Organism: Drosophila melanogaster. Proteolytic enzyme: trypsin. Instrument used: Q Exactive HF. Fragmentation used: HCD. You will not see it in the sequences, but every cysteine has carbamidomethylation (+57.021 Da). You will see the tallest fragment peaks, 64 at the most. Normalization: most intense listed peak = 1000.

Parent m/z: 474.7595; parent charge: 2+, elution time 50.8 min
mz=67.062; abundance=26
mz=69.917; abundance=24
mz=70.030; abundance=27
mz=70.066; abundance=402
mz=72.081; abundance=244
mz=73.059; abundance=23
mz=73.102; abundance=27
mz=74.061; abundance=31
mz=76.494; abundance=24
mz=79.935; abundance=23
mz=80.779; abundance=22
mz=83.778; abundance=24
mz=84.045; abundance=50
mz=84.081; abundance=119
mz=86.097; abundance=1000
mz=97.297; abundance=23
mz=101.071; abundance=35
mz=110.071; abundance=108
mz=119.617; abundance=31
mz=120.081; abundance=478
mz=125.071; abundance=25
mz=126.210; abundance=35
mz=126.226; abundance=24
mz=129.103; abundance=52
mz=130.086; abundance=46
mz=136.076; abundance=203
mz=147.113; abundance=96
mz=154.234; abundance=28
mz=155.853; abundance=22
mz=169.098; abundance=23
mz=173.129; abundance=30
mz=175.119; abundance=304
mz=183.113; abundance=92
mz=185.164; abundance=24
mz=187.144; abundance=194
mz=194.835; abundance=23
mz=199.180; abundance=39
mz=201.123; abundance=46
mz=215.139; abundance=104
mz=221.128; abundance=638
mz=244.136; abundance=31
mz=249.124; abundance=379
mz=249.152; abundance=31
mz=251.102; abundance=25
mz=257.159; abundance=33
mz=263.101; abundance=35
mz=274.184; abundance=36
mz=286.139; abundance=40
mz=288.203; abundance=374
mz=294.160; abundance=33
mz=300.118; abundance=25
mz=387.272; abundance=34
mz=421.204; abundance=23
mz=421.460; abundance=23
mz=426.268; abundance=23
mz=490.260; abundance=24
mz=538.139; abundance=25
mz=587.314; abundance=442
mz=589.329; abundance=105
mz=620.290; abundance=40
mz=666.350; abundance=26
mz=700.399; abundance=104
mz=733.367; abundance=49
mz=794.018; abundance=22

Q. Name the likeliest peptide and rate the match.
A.
  TFIPSDLR	high, 95%

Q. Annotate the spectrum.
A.
imm. P 70.066
a(1) 74.061
imm. L/I 86.097
imm. F 120.081
y(1) 175.119
a(2) 221.128
b(2) 249.124
y(2) 288.203
y(5)++ 294.160
internal-PSD 300.118
y(4) 490.260
y(5) 587.314
y(6) 700.399

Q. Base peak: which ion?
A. m/z: 86.097 | Ion: imm. L/I | Description: the immonium ion of leucine or isoleucine

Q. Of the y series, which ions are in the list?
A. y1, y2, y4, y5 and y6.

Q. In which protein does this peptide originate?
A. MIP25823p1 (Dmel\CG7320, Q9VVP2), residues 405 to 412.